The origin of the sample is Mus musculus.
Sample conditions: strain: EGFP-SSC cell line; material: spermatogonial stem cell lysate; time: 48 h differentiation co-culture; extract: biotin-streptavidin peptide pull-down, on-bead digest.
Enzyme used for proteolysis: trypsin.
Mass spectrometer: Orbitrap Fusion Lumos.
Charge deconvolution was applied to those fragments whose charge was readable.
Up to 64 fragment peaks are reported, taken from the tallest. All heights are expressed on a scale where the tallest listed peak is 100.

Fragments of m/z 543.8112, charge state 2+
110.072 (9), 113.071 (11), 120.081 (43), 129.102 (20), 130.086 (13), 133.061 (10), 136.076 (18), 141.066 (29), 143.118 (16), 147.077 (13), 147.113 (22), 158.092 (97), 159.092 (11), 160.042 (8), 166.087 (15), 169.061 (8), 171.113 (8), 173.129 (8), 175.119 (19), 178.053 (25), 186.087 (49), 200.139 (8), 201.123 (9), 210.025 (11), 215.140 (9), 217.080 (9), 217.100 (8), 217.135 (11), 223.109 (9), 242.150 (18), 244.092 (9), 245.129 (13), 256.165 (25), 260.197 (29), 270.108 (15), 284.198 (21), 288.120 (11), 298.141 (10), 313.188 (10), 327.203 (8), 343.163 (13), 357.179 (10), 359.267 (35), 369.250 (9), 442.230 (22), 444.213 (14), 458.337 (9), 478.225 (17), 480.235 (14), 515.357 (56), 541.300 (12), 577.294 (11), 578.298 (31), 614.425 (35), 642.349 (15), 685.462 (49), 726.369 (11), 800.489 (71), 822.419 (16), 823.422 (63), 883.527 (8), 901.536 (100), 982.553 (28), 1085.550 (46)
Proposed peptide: NATDAVGVVLK
Estimated probability: 99%
Formula: C47H83N13O16
Calculated mass: 1085.6081 Da
Explained intensity: 51%
Cleavages seen: 9 of 10
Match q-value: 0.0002
Species: Mus musculus
Order taken from the database: N1-A2
Identified fragments: 129.10 [y1-H2O], 130.09 [y1-NH3], 143.12 [internal AV-CO], 147.11 [y1], 158.09 [a2], 169.06 [b2-NH3], 171.11 [internal AV], 186.09 [b2], 256.17 [internal VGV], 260.20 [y2], 270.11 [b3-NH3], 288.12 [internal ATD], 327.20 [internal AVGV], 343.16 [internal DAVG], 359.27 [y3], 369.25 [internal GVVL], 458.34 [y4], 515.36 [y5], 614.43 [y6], 685.46 [y7], 800.49 [y8], 883.53 [y9-H2O], 901.54 [y9]